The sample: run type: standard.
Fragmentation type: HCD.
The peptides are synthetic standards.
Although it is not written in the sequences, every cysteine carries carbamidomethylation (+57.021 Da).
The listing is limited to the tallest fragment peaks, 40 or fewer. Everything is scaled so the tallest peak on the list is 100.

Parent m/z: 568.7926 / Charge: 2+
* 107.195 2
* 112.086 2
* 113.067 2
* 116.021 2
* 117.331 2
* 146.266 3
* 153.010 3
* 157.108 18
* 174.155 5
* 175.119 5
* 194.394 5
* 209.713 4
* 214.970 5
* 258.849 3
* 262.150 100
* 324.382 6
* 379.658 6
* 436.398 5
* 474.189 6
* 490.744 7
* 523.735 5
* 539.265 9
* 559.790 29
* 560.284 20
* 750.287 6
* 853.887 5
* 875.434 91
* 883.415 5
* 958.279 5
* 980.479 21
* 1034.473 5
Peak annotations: [(175.119, "y1 +R"), (262.150, "y2 +S"), (883.415, "y9"), (980.479, "y10 +P"), (490.744, "y10 2+"), (875.434, "b9"), (157.108, "y1-H2O"), (559.790, "prec-H2O 2+"), (560.284, "prec-NH3 2+"), (112.086, "imm. R-NH3")]
Putative peptide: RPPPASGPDSR (very likely)
Chemical formula: C47H77N17O16
Calculated monoisotopic mass: 1135.5734 Da
Mass error: -2.4 ppm
Matched intensity: 76%
Cleavages seen: 4 of 10
Measured neutral mass: 1135.571 Da